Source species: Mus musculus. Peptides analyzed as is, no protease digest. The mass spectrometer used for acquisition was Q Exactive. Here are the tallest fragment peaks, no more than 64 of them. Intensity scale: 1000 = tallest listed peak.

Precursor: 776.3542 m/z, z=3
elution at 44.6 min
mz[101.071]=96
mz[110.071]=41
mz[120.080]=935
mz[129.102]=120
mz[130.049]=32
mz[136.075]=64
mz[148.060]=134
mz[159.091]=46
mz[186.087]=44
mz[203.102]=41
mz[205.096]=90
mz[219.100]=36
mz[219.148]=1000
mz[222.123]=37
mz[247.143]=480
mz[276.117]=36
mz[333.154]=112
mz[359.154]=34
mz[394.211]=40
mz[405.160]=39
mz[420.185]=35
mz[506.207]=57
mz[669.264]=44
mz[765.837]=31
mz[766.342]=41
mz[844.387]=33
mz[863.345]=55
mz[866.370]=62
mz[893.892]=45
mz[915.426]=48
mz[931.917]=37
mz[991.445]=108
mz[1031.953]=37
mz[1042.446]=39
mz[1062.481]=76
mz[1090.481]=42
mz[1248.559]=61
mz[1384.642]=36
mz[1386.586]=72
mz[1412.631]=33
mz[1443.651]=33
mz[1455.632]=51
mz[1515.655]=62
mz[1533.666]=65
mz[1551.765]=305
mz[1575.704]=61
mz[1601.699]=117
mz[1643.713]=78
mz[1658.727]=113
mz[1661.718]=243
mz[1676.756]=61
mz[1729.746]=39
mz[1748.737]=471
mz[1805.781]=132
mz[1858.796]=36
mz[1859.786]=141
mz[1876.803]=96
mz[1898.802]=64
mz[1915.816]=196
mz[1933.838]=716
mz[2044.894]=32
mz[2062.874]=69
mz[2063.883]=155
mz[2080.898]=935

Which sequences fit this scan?
* FVFGQSGAGNNWAKGHYTEGAE (prob. 99%)

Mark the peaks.
- 148.060: y1
- 276.117: y3
- 405.160: y4
- 506.207: y5
- 669.264: y6
- 863.345: y8
- 991.445: y9
- 1062.481: y10
- 1248.559: y11
- 1533.666: y14
- 1661.718: y16
- 1876.803: y18
- 1933.838: y19
- 2080.898: y20
- 247.143: b2
- 394.211: b3
- 130.049: y1-H2O
- 1515.655: y14-H2O
- 1643.713: y16-H2O
- 866.370: y17-NH3²⁺
- 1858.796: y18-H2O
- 1859.786: y18-NH3
- 1915.816: y19-H2O
- 2062.874: y20-H2O
- 2063.883: y20-NH3
- 1031.953: y20-H2O²⁺
- 219.148: a2
- 186.087: int GQ
- 205.096: int FG
- 333.154: int FGQ
- 359.154: int TEGA
- 420.185: int FGQS
- 101.071: Q immonium
- 110.071: H immonium
- 120.080: F immonium
- 136.075: Y immonium
- 159.091: W immonium

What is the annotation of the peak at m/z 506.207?
It is y5 at m/z 506.207: the last 5 residues (TEGAE), charge 1+.

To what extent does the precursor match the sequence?
Referenced to the computed m/z of 776.3540, the error is +0.2 ppm.

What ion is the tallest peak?
For m/z 219.148, the assignment is a2: the first 2 residues (FV), charge 1+, minus CO.